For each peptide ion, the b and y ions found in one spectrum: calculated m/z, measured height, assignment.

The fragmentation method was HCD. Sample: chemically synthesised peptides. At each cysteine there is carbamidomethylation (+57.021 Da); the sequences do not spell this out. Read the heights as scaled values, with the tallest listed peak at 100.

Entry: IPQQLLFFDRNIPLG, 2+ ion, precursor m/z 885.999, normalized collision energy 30
189.123,5.0% [y2] | 211.144,39.0% [b2] | 286.176,100.0% [y3] | 339.203,12.0% [b3] | 399.260,2.0% [y4] |
467.261,45.0% [b4] | 580.345,30.0% [b5] | 629.851,3.0% [b10++] | 669.404,15.0% [y6] | 686.872,35.0% [b11++] |
693.429,8.0% [b6] | 743.414,17.0% [b12++] | 784.431,13.0% [y7] | 791.941,5.0% [b13++] | 829.457,15.0% [y14++] |
840.498,3.0% [b7] | 848.483,2.0% [b14++] | 931.500,27.0% [y8] | 1078.568,48.0% [y9] | 1102.593,2.0% [b9] |
1191.652,45.0% [y10] | 1304.736,22.0% [y11] | 1372.737,18.0% [b11] | 1432.795,16.0% [y12] | 1485.821,22.0% [b12] |
1560.853,10.0% [y13] | 1657.906,2.0% [y14]

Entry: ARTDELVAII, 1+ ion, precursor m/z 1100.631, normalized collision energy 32
228.146,14.7% [b2] | 444.220,100.0% [b4] | 573.263,38.7% [b5] | 686.347,14.7% [b6] | 785.415,28.0% [b7] |
856.452,62.6% [b8] | 969.536,46.7% [b9]

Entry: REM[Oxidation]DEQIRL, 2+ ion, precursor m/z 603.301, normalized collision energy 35
529.346,28.6% [y4] | 537.753,42.8% [b8++] | 548.213,42.8% [b4] | 658.388,100.0% [y5] | 677.256,28.6% [b5] |
773.415,14.3% [y6] | 805.315,28.6% [b6]

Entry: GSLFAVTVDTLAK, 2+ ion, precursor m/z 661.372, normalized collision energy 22
147.113,6.0% [y1] | 218.150,8.0% [y2] | 258.145,22.0% [b3] | 331.234,3.0% [y3] | 405.213,24.0% [b4] |
423.750,1.0% [y8++] | 432.282,7.0% [y4] | 476.250,37.0% [b5] | 532.803,21.0% [y10++] | 547.309,28.0% [y5] |
575.319,30.0% [b6] | 589.345,14.0% [y11++] | 646.377,30.0% [y6] | 676.366,9.0% [b7] | 747.425,100.0% [y7] |
775.435,2.0% [b8] | 846.493,79.0% [y8] | 890.462,1.0% [b9] | 917.530,74.0% [y9] | 1064.599,34.0% [y10] |
1175.631,1.0% [b12] | 1177.683,1.0% [y11]

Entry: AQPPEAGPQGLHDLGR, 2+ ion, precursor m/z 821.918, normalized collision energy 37
175.119,11.0% [y1] | 200.103,29.0% [b2] | 232.140,6.0% [y2] | 345.224,54.0% [y3] | 460.251,15.0% [y4] |
496.767,11.0% [y9++] | 525.278,13.0% [y10++] | 560.797,18.0% [y11++] | 594.288,3.0% [b6] | 597.310,19.0% [y5] |
625.318,7.0% [y12++] | 673.844,55.0% [y13++] | 710.394,7.0% [y6] | 722.371,100.0% [y14++] | 767.416,28.0% [y7] |
895.474,3.0% [y8] | 992.527,33.0% [y9] | 1049.549,46.0% [y10] | 1120.586,38.0% [y11] | 1249.628,21.0% [y12] |
1346.681,44.0% [y13] | 1443.734,19.0% [y14]

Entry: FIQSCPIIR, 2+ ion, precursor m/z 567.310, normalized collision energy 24
175.119,7.0% [y1] | 249.674,1.0% [y4++] | 261.160,34.0% [b2] | 288.203,4.0% [y2] | 329.689,2.0% [y5++] |
389.218,18.0% [b3] | 401.287,1.0% [y3] | 437.234,40.0% [y7++] | 476.250,4.0% [b4] | 493.776,8.0% [y8++] |
498.340,29.0% [y4] | 636.281,3.0% [b5] | 658.370,15.0% [y5] | 745.403,66.0% [y6] | 873.461,100.0% [y7] |
959.502,1.0% [b8] | 986.545,2.0% [y8]

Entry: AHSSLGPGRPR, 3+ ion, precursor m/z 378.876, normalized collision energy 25
175.119,3.0% [y1] | 209.103,28.0% [b2] | 272.172,2.0% [y2] | 296.135,3.0% [b3] | 320.188,3.0% [y6++] |
376.730,3.0% [y7++] | 420.246,14.0% [y8++] | 463.762,100.0% [y9++] | 532.291,13.0% [y10++] | 639.369,2.0% [y6] |
926.517,1.0% [y9]

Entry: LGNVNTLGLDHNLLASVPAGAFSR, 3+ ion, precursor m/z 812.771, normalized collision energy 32
171.113,3.0% [b2] | 175.119,2.0% [y1] | 285.156,19.0% [b3] | 353.188,15.0% [y7++] | 384.224,4.0% [b4] |
409.219,1.0% [y3] | 498.267,2.0% [b5] | 537.278,8.0% [y5] | 599.315,2.0% [b6] | 608.315,8.0% [y6] |
624.820,6.0% [b12++] | 681.362,6.0% [b13++] | 705.368,100.0% [y7] | 712.399,2.0% [b7] | 720.391,2.0% [y14++] |
737.904,2.0% [b14++] | 804.436,6.0% [y8] | 834.447,2.0% [y16++] | 862.958,4.0% [y17++] | 891.468,16.0% [y9] |
919.500,3.0% [y18++] | 962.505,21.0% [y10] | 970.023,3.0% [y19++] | 1027.045,7.0% [y20++] | 1075.589,10.0% [y11] |
1076.579,7.0% [y21++] | 1134.590,1.0% [b11] | 1162.111,2.0% [y23++] | 1188.674,3.0% [y12] | 1248.633,2.0% [b12] |
1302.716,3.0% [y13] | 1361.717,2.0% [b13]

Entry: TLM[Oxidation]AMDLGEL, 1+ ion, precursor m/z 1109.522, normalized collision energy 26
362.174,41.0% [b3] | 433.212,46.0% [b4] | 564.252,30.0% [b5] | 679.279,100.0% [b6] | 792.363,71.0% [b7] |
849.384,39.0% [b8] | 978.427,65.0% [b9]

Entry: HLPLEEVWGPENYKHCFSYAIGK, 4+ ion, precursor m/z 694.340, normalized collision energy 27
147.113,3.0% [y1] | 204.134,7.0% [y2] | 251.150,28.0% [b2] | 295.668,6.0% [b5++] | 317.218,3.0% [y3] |
360.190,10.0% [b6++] | 388.255,3.0% [y4] | 409.724,6.0% [b7++] | 461.287,8.0% [b4] | 502.764,7.0% [b8++] |
531.274,5.0% [b9++] | 541.758,5.0% [y9++] | 564.951,2.0% [b14+++] | 571.940,33.0% [y14+++] | 590.330,16.0% [b5] |
590.947,27.0% [y15+++] | 652.974,41.0% [y16+++] | 685.996,4.0% [y17+++] | 687.337,3.0% [y11++] | 719.372,80.0% [b6] |
744.359,10.0% [y12++] | 785.419,5.0% [y7] | 808.880,4.0% [y13++] | 818.441,87.0% [b7] | 842.070,20.0% [y21+++] |
846.923,15.0% [b14++] | 857.406,65.0% [y14++] | 885.917,100.0% [y15++] | 915.452,3.0% [b15++] | 945.450,4.0% [y8] |
978.957,73.0% [y16++] | 1004.520,9.0% [b8] | 1028.491,6.0% [y17++] | 1061.542,7.0% [b9] | 1082.509,6.0% [y9] |
1093.012,4.0% [y18++] | 1157.533,3.0% [y19++] | 1487.710,2.0% [y12]

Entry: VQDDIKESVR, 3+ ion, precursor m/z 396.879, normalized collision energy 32
175.119,23.0% [y1] | 228.134,9.0% [b2] | 274.187,5.0% [y2] | 309.682,23.0% [y5++] | 361.219,41.0% [y3] |
366.224,16.0% [y6++] | 423.738,6.0% [y7++] | 458.188,3.0% [b4] | 481.251,17.0% [y8++] | 490.262,100.0% [y4] |
545.280,4.0% [y9++] | 618.357,99.0% [y5] | 731.441,17.0% [y6] | 846.468,21.0% [y7] | 961.495,8.0% [y8]

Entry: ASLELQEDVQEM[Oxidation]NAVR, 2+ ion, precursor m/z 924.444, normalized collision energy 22
175.119,55.6% [y1] | 274.187,11.1% [y2] | 401.203,44.4% [b4] | 459.267,44.4% [y4] | 514.287,44.4% [b5] |
606.303,33.3% [y5] | 642.346,44.4% [b6] | 724.346,44.4% [y12++] | 735.345,66.7% [y6] | 771.388,44.4% [b7] |
788.867,22.2% [y13++] | 863.404,100.0% [y7] | 985.484,33.3% [b9] | 1077.499,66.7% [y9] | 1113.542,11.1% [b10] |
1206.542,77.8% [y10] | 1334.600,44.4% [y11]

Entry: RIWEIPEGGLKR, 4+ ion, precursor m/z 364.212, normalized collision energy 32
175.119,35.0% [y1] | 228.640,2.0% [b3++] | 252.817,7.0% [y7+++] | 265.674,5.0% [y5++] | 270.192,16.0% [b2] |
303.214,7.0% [y2] | 330.195,3.0% [y6++] | 378.722,68.0% [y7++] | 416.298,3.0% [y3] | 456.272,26.0% [b3] |
473.319,7.0% [y4] | 530.341,80.0% [y5] | 585.314,100.0% [b4] | 659.383,79.0% [y6] | 698.398,2.0% [b5] |
756.436,9.0% [y7]